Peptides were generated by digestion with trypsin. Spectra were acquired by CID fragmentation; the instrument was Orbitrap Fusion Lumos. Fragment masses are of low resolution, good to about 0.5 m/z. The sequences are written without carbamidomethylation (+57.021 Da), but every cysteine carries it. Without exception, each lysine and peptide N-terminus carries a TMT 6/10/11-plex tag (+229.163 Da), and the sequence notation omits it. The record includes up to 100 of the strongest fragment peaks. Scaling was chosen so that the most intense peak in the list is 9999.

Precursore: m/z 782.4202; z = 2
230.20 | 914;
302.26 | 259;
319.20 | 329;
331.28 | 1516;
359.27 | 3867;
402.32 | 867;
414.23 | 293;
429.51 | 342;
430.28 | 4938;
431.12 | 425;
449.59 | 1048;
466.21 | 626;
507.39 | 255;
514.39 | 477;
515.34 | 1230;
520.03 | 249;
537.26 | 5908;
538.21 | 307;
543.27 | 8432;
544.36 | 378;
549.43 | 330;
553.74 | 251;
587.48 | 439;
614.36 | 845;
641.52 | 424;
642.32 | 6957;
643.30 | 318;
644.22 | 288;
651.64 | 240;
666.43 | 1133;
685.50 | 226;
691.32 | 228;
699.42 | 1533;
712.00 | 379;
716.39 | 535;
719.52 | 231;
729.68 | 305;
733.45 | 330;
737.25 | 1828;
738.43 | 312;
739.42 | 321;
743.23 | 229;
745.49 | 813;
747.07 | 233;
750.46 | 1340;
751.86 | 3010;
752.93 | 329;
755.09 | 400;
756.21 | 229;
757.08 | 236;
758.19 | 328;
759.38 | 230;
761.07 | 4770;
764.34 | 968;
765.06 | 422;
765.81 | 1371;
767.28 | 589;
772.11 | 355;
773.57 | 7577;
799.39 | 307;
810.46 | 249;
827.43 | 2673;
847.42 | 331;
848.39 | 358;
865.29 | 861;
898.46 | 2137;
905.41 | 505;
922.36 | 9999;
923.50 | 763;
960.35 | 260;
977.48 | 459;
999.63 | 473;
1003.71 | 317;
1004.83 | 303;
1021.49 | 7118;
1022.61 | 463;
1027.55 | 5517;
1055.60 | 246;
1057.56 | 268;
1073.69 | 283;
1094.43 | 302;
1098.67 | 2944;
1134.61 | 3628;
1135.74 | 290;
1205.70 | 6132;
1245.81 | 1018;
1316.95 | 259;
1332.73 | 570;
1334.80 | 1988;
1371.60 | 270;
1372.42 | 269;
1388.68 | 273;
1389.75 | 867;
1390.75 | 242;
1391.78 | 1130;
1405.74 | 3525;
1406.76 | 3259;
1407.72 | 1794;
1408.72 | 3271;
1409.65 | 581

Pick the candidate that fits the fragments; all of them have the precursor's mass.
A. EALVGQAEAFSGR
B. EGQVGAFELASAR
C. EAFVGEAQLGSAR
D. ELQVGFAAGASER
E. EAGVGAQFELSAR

The answer is A, EALVGQAEAFSGR.

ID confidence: near certain, 99%
Labelled peaks: 319.20 -> y3, 331.28 -> a1, 359.27 -> b1, 402.32 -> a2, 430.28 -> b2, 431.12 -> b2 isotope, 466.21 -> y4, 515.34 -> a3, 537.26 -> y5, 538.21 -> y5 isotope, 543.27 -> b3, 544.36 -> b3 isotope, 614.36 -> a4, 642.32 -> b4, 643.30 -> b4 isotope, 666.43 -> y6, 699.42 -> b5, 737.25 -> y7, 738.43 -> y7 isotope, 773.57 -> precursor-H2O++, 810.46 -> b6-NH3, 827.43 -> b6, 847.42 -> y8-H2O, 848.39 -> y8-NH3, 865.29 -> y8, 898.46 -> b7, 905.41 -> y9-NH3, 922.36 -> y9, 923.50 -> y9 isotope, 1021.49 -> y10, 1022.61 -> y10 isotope, 1027.55 -> b8, 1098.67 -> b9, 1134.61 -> y11, 1135.74 -> y11 isotope, 1205.70 -> y12, 1245.81 -> b10, 1332.73 -> b11, 1371.60 -> b12-H2O, 1372.42 -> b12-H2O isotope, 1389.75 -> b12, 1390.75 -> b12 isotope